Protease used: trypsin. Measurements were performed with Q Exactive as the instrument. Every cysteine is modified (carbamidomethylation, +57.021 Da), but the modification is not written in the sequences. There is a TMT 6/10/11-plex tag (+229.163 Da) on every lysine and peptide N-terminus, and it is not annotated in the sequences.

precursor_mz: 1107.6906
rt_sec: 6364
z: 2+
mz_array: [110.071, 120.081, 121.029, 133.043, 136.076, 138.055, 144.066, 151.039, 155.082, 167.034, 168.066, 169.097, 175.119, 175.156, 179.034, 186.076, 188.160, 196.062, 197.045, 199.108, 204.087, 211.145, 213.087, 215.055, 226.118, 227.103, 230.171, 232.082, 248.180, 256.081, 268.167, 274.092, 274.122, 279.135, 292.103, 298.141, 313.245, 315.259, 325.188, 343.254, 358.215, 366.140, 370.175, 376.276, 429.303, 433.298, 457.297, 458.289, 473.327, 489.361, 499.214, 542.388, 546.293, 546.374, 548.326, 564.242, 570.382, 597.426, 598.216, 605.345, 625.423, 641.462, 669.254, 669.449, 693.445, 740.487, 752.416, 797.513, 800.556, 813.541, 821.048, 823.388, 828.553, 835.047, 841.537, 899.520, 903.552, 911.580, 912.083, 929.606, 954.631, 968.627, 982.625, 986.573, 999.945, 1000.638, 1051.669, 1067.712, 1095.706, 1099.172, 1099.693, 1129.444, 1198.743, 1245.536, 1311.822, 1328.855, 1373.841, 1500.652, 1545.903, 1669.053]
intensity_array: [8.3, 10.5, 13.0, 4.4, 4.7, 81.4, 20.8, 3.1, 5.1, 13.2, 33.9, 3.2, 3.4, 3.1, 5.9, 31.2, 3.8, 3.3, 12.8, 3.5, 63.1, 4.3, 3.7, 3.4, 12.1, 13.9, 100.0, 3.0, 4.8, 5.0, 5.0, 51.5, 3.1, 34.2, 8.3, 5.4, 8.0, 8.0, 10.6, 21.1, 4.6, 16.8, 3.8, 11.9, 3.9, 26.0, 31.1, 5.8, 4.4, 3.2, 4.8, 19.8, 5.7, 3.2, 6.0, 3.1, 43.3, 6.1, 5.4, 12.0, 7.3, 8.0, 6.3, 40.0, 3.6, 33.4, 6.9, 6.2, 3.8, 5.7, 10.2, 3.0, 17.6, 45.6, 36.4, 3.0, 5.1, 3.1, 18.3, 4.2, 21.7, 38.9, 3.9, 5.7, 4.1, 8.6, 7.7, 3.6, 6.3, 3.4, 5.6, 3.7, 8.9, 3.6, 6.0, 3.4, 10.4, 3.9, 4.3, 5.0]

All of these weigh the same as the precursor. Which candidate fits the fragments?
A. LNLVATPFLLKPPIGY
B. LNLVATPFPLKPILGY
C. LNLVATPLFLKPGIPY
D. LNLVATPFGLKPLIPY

Candidate C: LNLVATPLFLKPGIPY. In terms of matched b and y ions, the counts are 14 for A, 8 for B, 16 for C and 11 for D.

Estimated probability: 99%
Labelled peaks:
immonium F 120.08
immonium Y 136.08
intact tag 230.17
internal PGI 268.17
y2 279.14
a1 315.26
b1 343.25
internal PLF 358.22
a2 429.30
b2 457.30
a3 542.39
y5 546.29
b3 570.38
internal LKPG 625.42
b4 669.45
b5 740.49
a6 813.54
internal PLFLK 828.55
b11²⁺ 835.05
b6 841.54
y6 903.55
b13²⁺ 912.08
b14²⁺ 968.63
b8 1051.67
parent-NH3²⁺ 1099.17
b9 1198.74
b10 1311.82
y10 1373.84